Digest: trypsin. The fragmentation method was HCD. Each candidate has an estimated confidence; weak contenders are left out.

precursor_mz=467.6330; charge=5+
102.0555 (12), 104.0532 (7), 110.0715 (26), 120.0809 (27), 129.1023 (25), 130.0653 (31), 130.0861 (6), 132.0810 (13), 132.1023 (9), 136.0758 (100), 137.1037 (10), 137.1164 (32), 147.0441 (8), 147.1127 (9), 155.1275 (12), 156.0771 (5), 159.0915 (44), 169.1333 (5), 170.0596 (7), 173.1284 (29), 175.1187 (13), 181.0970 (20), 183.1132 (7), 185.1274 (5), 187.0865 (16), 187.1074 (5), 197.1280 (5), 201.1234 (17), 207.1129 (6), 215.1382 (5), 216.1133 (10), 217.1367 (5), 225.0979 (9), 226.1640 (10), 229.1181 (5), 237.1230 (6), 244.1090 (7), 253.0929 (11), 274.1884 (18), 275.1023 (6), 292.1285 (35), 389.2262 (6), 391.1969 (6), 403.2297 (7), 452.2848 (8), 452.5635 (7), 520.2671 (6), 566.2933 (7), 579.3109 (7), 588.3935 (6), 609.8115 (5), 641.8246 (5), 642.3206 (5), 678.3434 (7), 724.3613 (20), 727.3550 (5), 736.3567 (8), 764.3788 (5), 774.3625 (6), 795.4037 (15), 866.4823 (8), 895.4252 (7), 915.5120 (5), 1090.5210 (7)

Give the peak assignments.
E immonium = 102.0555, H immonium = 110.0715, Y immonium = 136.0758, W immonium = 159.0915, int SL-CO = 173.1284, y1 = 175.1187, int SL-H2O = 183.1132, int VS = 187.1074, int SL = 201.1234, int DH-CO = 225.0979, int LD = 229.1181, int DH = 253.0929, y2 = 274.1884, b2-NH3 = 275.1023, b2 = 292.1285, b3 = 391.1969, y3 = 403.2297, y12³⁺ = 452.5635, y4 = 566.2933, y11²⁺ = 609.8115, y12²⁺ = 678.3434, y6 = 724.3613, y7 = 795.4037, y10 = 1090.5210

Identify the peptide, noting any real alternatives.
YQVSWSLDHKSAHAGTYEVR
Certainty: 99%

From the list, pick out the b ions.
b2 and b3.

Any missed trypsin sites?
Total missed: 1 (after K10).

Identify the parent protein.
Translocon-associated protein subunit delta (SSR4, P51571), residues 86 to 105.